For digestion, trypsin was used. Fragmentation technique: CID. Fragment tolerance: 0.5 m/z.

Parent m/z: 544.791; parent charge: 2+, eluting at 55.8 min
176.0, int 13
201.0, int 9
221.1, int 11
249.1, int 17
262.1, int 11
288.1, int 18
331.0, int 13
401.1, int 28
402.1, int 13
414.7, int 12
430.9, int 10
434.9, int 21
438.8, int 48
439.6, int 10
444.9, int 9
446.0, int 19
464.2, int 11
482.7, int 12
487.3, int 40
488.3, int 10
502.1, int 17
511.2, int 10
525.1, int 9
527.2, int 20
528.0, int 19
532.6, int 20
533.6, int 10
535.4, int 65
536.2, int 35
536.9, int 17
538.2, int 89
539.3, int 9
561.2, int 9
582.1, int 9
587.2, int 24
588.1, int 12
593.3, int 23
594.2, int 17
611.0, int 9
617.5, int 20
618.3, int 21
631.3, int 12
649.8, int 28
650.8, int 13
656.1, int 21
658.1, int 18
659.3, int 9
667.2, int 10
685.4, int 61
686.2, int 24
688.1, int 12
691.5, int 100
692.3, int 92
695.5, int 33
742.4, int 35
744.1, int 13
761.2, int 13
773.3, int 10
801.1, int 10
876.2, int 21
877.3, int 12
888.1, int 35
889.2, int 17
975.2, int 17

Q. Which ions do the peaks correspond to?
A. y3 = 401.1, y4 = 587.2, y5 = 658.1, y6 = 773.3, y7 = 888.1, y8 = 975.2, b2 = 201.0, b4 = 430.9, b5 = 502.1, b6 = 688.1, b7 = 801.1, y2 or a3 = 288.1, precursor-H2O^2+ = 535.4, y4 M+1 = 588.1, y5 M+1 = 659.3, y7 M+1 = 889.2

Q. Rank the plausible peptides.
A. ISDDAWLLR (0.99)

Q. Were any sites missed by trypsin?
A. Zero.